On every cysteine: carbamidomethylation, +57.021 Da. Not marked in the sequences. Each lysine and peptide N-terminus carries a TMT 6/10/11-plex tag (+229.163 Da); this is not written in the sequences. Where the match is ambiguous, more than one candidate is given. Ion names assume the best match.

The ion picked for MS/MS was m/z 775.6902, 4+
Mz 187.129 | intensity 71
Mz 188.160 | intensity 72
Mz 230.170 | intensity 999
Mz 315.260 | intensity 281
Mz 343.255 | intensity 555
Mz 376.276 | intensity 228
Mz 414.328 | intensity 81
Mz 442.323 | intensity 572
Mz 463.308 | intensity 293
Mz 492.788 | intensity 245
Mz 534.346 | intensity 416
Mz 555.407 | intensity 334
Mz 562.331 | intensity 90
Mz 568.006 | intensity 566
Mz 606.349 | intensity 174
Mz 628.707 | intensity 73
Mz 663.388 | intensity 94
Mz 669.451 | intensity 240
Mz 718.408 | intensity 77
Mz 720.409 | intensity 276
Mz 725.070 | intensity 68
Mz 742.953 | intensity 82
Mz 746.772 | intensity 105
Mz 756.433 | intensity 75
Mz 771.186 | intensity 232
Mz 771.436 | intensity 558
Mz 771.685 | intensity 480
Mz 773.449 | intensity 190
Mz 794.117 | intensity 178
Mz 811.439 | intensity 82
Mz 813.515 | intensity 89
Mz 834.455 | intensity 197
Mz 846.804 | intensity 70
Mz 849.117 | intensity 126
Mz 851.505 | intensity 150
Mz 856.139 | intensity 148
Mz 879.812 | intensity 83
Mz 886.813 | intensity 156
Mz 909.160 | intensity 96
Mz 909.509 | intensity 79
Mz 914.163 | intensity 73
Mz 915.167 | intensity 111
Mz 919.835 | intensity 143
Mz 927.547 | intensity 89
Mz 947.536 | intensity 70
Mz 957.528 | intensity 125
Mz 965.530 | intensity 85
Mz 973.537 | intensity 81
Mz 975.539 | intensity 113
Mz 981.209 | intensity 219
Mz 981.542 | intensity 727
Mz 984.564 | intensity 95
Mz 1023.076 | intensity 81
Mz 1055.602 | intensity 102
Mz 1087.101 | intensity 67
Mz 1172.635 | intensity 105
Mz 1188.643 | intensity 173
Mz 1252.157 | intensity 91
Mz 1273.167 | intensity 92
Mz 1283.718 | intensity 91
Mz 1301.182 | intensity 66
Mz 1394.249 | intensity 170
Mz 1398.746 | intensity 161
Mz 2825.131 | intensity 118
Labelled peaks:
376.276,y1
463.308,y2
534.346,y3
663.388,y4
720.409,y5
834.455,y6
947.536,y7
1188.643,y10
773.449,y11 2+
851.505,y12 2+
568.006,y12 3+
606.349,y13 3+
973.537,y14 2+
1023.076,y15 2+
1087.101,y17 2+
725.070,y17 3+
1172.635,y19 2+
1273.167,y21 2+
849.117,y21 3+
886.813,y22 3+
919.835,y23 3+
343.255,b1
442.323,b2
555.407,b3
669.451,b4
927.547,b7
984.564,b8
1055.602,b9
1283.718,b11
1398.746,b12
718.408,b17 3+
794.117,b19 3+
856.139,b21 3+
879.812,b22 3+
315.260,a1
414.328,a2
771.186,p-H2O 4+
771.436,p-NH3 4+
230.170,cleaved tag
771.685,p-NH3 4+ 13C
Top candidate: LVINSGNGAVEDRKPSGLNGEASK [0.99]
Mods: only the fixed ones
Molecular formula: C124[13C]12H230N35[15N]3O43
Theoretical neutral mass: 3098.7293 Da
Precursor error: +0.8 ppm
Cleavages seen: 20 of 23
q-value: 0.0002
Protein's organism: Homo sapiens
Measured neutral mass: 3098.732 Da

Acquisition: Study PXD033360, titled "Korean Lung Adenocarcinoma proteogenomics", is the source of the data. The origin of the sample is Homo sapiens. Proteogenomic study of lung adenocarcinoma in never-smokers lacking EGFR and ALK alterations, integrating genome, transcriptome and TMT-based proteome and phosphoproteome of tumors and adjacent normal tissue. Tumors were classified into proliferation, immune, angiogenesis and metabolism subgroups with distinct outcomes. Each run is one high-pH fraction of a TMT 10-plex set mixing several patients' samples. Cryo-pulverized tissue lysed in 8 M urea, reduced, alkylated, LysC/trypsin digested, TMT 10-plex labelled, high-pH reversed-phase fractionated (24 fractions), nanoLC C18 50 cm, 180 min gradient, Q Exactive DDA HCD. Sample conditions: material: lung tissue; clinical group: never-smoker lung adenocarcinoma without EGFR or ALK alteration; extract: tryptic peptides, high-pH reversed-phase fraction, global proteome; fraction: 9. For digestion, trypsin was used. Mass spectrometer Q Exactive, fragmentation HCD.